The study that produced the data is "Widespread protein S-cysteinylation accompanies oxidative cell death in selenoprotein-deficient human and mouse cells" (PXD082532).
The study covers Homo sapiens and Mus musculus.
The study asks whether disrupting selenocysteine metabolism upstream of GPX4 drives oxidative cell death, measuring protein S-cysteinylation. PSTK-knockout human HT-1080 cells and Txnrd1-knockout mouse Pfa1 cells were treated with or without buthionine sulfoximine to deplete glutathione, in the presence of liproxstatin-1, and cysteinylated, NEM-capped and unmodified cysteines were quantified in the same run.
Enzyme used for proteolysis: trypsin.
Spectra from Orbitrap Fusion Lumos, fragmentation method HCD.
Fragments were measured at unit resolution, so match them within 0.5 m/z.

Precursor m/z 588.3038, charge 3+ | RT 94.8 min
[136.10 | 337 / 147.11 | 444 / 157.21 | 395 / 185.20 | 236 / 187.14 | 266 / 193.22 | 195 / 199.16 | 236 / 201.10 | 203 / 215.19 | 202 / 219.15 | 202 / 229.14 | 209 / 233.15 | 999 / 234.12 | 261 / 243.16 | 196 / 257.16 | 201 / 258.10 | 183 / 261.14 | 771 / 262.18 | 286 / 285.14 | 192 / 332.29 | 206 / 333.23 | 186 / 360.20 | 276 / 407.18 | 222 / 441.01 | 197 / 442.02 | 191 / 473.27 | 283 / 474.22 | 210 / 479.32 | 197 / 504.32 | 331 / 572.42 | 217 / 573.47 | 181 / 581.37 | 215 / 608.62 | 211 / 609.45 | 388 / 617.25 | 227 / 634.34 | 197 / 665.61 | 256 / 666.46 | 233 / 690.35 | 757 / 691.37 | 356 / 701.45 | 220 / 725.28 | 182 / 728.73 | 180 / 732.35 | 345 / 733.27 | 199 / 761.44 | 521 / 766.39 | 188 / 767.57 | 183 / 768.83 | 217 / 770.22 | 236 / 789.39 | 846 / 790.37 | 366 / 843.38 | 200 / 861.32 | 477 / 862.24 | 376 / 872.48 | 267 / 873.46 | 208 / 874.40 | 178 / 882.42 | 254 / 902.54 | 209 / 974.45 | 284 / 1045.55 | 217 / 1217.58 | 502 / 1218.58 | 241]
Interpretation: (ac)-RYTLNVLEDLGDGQK [likely, 75%]
Measured neutral mass: 1761.890 Da
Ions assigned: 136.10: imm(Y); 147.11: y1+; 199.16: b1+; 257.16: y2-H2O+; 332.29: y3+; 504.32: y5+; 617.25: y6+; 690.35: b5+; 691.37: b5+ M+1; 701.45: y13++; 732.35: y7+; 733.27: y7+ M+1; 761.44: a6+; 789.39: b6+; 790.37: b6+ M+1; 843.38: y8-H2O+; 861.32: y8+; 902.54: b7+; 974.45: y9+